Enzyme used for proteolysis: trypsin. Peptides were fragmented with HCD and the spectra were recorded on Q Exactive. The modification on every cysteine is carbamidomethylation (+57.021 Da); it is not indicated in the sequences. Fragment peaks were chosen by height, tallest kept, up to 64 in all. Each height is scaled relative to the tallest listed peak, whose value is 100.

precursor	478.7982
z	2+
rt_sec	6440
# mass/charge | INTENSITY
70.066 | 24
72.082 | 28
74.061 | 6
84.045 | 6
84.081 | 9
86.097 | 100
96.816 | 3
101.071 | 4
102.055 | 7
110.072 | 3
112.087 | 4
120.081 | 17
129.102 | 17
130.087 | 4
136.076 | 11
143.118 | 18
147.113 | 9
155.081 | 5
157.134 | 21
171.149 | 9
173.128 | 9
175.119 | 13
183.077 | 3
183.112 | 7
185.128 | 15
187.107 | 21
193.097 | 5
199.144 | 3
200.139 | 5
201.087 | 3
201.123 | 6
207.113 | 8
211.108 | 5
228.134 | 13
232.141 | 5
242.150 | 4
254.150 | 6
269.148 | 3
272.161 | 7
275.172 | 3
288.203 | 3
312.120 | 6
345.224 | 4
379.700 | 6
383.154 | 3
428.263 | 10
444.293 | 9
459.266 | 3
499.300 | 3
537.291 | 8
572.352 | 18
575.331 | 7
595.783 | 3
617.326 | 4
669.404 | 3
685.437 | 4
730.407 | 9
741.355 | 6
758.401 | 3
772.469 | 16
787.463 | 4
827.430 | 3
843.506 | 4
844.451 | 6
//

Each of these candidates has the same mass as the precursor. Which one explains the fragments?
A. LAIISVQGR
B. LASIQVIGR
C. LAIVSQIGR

The answer is B.

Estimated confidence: secure
Explained peaks:
V immonium: 72.08
Q-NH3 immonium: 84.05
L/I immonium: 86.10
Q immonium: 101.07
R-NH3 immonium: 112.09
a2: 157.13
int. SI-CO: 173.13
y1: 175.12
int. SI-H2O: 183.11
b2: 185.13
int. QV-CO: 200.14
int. SI: 201.12
int. QV: 228.13
y2: 232.14
int. IQ: 242.15
b3-H2O: 254.15
b3: 272.16
y3: 345.22
y4: 444.29
y5: 572.35
y6: 685.44
y7: 772.47
y8: 843.51